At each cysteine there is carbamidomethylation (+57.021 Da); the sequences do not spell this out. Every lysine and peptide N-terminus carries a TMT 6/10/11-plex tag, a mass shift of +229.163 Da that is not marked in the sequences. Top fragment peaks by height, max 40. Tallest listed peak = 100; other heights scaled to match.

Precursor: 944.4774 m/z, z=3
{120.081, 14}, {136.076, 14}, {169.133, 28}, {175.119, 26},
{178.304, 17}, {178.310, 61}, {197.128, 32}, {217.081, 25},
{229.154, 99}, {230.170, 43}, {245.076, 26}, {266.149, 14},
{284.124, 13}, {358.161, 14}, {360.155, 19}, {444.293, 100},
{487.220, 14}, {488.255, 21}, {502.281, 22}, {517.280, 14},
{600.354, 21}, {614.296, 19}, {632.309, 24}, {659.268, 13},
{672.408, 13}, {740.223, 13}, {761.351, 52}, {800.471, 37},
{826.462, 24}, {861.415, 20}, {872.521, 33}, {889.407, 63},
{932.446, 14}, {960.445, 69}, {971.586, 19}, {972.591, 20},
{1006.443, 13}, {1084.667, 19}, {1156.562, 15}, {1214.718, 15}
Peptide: EEGSEQAPVMSEDELVSIIDGVLR (confident)
Molecular formula: C117[13C]4H200N29[15N]O45S
Bond coverage: 12 of 23
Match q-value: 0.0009
From protein: Multiple coagulation factor deficiency protein 2 homolog (Mcfd2, Q8K5B2)
Location: 102-125
Protein's organism: Mus musculus
Measured neutral mass: 2830.410 Da
Fragment ions:
{120.081, 14} <?>, {136.076, 14} <?>, {169.133, 28} <PV-CO internal>, {175.119, 26} <y1>,
{178.304, 17} <?>, {178.310, 61} <?>, {197.128, 32} <PV internal>, {217.081, 25} <SE internal>,
{229.154, 99} <?>, {230.170, 43} <whole tag>, {245.076, 26} <ED internal>, {266.149, 14} <?>,
{284.124, 13} <?>, {358.161, 14} <DEL internal>, {360.155, 19} <?>, {444.293, 100} <y4>,
{487.220, 14} <?>, {488.255, 21} <b2>, {502.281, 22} <?>, {517.280, 14} <a3>,
{600.354, 21} <?>, {614.296, 19} <b4-H2O>, {632.309, 24} <b4>, {659.268, 13} <PVMSED internal>,
{672.408, 13} <y6>, {740.223, 13} <?>, {761.351, 52} <b5>, {800.471, 37} <?>,
{826.462, 24} <?>, {861.415, 20} <a6>, {872.521, 33} <y8>, {889.407, 63} <b6>,
{932.446, 14} <a7>, {960.445, 69} <b7>, {971.586, 19} <y9>, {972.591, 20} <y9 M+1>,
{1006.443, 13} <?>, {1084.667, 19} <y10>, {1156.562, 15} <b9>, {1214.718, 15} <?>

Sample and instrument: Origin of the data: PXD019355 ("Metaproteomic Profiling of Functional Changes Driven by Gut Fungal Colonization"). The material is from Mus musculus. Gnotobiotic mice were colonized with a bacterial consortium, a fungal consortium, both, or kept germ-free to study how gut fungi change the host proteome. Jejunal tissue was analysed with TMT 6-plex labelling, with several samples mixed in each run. Conditions of this sample: material: jejunal tissue. The peptides come from proteins digested with trypsin. Acquisition details: instrument Orbitrap Fusion Lumos, fragmentation HCD.